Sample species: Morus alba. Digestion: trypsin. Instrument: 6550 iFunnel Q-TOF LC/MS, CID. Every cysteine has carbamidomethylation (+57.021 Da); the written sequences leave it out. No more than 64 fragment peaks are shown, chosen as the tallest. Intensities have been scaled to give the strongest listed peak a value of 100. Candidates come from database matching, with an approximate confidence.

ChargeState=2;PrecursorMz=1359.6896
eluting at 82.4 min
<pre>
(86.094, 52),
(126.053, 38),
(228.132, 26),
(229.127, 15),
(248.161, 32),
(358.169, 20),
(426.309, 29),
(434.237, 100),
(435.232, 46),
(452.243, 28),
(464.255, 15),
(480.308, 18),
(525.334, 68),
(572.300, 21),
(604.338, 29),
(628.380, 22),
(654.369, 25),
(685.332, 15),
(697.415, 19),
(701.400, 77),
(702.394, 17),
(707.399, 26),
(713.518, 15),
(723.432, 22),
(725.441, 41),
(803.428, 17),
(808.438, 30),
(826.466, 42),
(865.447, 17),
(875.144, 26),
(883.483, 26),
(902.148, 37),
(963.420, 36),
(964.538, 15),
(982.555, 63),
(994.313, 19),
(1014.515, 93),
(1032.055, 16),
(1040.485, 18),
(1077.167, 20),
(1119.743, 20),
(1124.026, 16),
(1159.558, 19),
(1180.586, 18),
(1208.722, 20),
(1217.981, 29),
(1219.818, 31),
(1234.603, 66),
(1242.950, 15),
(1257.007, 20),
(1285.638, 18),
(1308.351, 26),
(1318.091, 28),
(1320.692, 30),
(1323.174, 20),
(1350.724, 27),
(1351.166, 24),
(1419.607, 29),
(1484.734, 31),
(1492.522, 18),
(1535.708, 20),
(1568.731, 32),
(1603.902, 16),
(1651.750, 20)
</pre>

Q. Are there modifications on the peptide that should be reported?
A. Nope.

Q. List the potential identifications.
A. GGLLIAEATGVSDTAQGYPDTPGIWTK (99%)

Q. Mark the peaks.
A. {"imm(L/I)": 86.094, "b3": 228.132, "y2": 248.161, "internal-TAQG": 358.169, "y3": 434.237, "b6": 525.334, "y5": 604.338, "b7": 654.369, "y6": 701.400, "b8-H2O": 707.399, "b9-H2O": 808.438, "b9": 826.466, "b10": 883.483, "b11-H2O": 964.538, "b11": 982.555, "y9": 1014.515, "y22-H2O 2+": 1124.026, "y10-H2O": 1159.558, "y23-H2O 2+": 1180.586, "y11": 1234.603, "b14": 1285.638, "precursor-NH3 2+": 1351.166, "b16": 1484.734}

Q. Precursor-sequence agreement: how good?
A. Calculation gives m/z 1359.6847, hence an error of +3.6 ppm.

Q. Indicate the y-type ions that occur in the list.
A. y2, y3, y5, y6, y9 and y11.

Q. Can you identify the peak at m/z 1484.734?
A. m/z: 1484.734 | Ion: b16 | Description: the first 16 residues (GGLLIAEATGVSDTAQ), charge 1+